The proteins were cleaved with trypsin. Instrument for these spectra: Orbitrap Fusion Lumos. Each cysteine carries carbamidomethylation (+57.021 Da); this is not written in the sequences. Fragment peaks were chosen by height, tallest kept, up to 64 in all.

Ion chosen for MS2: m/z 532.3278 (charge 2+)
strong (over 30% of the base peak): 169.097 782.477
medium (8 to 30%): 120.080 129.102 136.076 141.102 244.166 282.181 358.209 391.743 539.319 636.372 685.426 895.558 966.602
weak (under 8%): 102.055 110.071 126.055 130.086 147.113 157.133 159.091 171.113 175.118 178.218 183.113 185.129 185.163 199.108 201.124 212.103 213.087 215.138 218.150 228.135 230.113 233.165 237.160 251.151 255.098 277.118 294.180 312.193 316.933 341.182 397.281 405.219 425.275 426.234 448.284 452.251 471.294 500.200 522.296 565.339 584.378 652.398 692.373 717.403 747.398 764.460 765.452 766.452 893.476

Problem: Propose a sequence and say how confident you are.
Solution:
  PALPTLLNPK (confidence 0.99)

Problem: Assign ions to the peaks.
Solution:
* 129.102 = y1-H2O
* 130.086 = y1-NH3
* 141.102 = a2
* 147.113 = y1
* 157.133 = internal AL-CO
* 169.097 = b2
* 171.113 = internal PT-CO
* 185.129 = internal AL
* 199.108 = internal PT
* 212.103 = internal NP
* 215.138 = internal TL
* 228.135 = internal LN
* 244.166 = y2
* 282.181 = b3
* 294.180 = internal LPT-H2O
* 312.193 = internal LPT
* 341.182 = y3-NH3
* 358.209 = y3
* 391.743 = y7^2
* 425.275 = internal LPTL
* 448.284 = y8^2
* 471.294 = y4
* 539.319 = internal PTLLN
* 584.378 = y5
* 636.372 = internal PTLLNP
* 685.426 = y6
* 764.460 = y7-H2O
* 765.452 = y7-NH3
* 782.477 = y7
* 895.558 = y8
* 966.602 = y9